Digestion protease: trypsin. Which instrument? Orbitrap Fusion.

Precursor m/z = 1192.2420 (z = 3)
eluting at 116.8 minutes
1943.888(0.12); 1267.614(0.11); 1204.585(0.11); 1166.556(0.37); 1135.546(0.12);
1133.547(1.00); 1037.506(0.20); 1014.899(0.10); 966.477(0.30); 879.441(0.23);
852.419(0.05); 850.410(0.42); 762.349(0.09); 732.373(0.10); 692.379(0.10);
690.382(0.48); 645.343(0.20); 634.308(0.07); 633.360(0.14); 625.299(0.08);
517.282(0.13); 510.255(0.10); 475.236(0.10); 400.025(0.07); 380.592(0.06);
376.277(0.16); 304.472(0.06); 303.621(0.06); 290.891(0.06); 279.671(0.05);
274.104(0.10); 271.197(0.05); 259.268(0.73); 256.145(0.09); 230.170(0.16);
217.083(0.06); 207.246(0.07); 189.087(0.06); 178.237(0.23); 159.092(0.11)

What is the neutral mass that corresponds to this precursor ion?
3573.704 Da, the result of (m/z minus 1.00728) times 3.

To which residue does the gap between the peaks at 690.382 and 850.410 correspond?
Gap: 160.028 | Match: cysteine (C) with carbamidomethylation | Residue mass: 160.031

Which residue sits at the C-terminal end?
It is lysine (K).

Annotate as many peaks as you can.
376.28: y1+ | 633.36: y3+ | 690.38: y4+ | 850.41: y5+ | 1133.55: y7+ | 1204.59: y8+ | 517.28: b3+ | 645.34: b4+ | 732.37: b5+ | 879.44: b6+ | 966.48: b7+ | 1037.51: b8+ | 1166.56: b9+ | 1267.61: b10+ | 189.09: int(TS) | 217.08: int(TD) | 274.10: int(SEG) | 159.09: imm W | 230.17: intact tag

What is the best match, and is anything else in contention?
[TMT6plex]-ATDQSFSAETSEGVVLADFWAPWC[Carbamidomethyl]GPC[Carbamidomethyl]K[TMT6plex]
Estimated confidence: 99%